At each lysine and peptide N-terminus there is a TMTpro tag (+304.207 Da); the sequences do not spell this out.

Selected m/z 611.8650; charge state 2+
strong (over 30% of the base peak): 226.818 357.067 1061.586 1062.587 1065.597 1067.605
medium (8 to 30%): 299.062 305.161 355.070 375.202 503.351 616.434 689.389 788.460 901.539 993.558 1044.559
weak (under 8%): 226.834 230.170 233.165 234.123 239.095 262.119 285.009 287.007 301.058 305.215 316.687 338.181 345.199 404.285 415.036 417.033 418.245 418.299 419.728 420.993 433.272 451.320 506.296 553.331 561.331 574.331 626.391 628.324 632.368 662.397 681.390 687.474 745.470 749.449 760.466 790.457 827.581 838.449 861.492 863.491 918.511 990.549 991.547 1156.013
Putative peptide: GAQAGVLFR, probability 90%
PTMs: only the fixed ones
Theoretical neutral mass: 1221.7154 Da
Precursor mass error: +0.0 ppm
Matched intensity: 14%
Taxon: Bdellovibrio bacteriovorus
Neutral mass: 1221.715 Da
Labelled peaks: y6 (662.397), y7 (790.457), y8 (861.492), b2 (433.272), b3 (561.331), b4 (632.368), b5 (689.389), b6 (788.460), b7 (901.539), y2-NH3 (305.161), y3-NH3 (418.245), y5-NH3 (574.331), a6 (760.466), cleaved tag (305.215)

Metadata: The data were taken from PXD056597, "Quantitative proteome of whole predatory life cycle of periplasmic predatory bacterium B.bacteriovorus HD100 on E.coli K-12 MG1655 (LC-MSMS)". The sample analysed here came from Bdellovibrio bacteriovorus HD100. The sample: strain: HD100 and K-12 MG1655; material: cell pellet; genotype: wild type; medium: Ca/HEPES buffer. The proteins underwent trypsin digestion. Instrument of acquisition: Orbitrap Fusion Lumos.